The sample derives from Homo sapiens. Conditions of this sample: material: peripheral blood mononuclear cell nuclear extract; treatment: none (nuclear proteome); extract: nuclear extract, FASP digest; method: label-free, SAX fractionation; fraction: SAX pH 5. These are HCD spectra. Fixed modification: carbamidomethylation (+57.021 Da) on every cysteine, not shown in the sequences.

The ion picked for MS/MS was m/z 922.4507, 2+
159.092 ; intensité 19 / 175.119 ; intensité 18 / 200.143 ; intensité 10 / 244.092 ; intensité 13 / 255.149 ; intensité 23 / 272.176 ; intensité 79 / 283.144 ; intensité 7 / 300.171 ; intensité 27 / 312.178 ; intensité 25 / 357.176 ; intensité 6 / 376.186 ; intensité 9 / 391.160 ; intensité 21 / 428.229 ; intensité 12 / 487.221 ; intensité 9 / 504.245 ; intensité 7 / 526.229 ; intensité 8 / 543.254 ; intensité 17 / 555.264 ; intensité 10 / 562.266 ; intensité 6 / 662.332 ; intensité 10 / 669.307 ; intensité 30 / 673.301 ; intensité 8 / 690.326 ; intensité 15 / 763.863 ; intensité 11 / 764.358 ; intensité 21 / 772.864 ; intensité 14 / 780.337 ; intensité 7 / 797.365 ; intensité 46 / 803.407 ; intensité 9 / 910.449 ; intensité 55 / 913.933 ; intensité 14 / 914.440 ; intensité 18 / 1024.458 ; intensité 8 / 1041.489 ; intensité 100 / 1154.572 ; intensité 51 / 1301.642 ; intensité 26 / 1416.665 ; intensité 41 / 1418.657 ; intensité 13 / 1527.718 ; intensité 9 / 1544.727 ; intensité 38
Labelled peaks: y1 +R 175.119, y2 +H 312.178, y4 +NE 555.264, y5 +N 669.307, y6 +Q 797.365, y7 +L 910.449, y8 +M 1041.489, y9 +I 1154.572, y10 +F 1301.642, y11 +D 1416.665, y12 +Q 1544.727, y12^2 772.864, b2 +WI 300.171, b3 +Q 428.229, b4 +D 543.254, b5 +F 690.326, b6 +I 803.407, y6-NH3 780.337, y8-NH3 1024.458, y12-H2O^2 763.863, y12-NH3^2 764.358, b4-NH3 526.229, b5-NH3 673.301, a2 272.176, a5 662.332, parent-NH3^2 913.933, internal QD 244.092, internal IQD 357.176, internal DFI 376.186, internal QDF 391.160, internal IQDF 504.245, imm(W) 159.092, parent-NH3^2 M+1 914.440
Peptide: WIQDFIMLQNNEHR 99%
Modified residues: none; Elemental formula: C82H122N24O23S; Calculated mass: 1842.8835 Da; Mass error: +1.8 ppm; Explained intensity: 91%; Taxon: Homo sapiens; Neutral mass: 1842.887 Da; Stretches of unproven order: W1-I2, N11-E12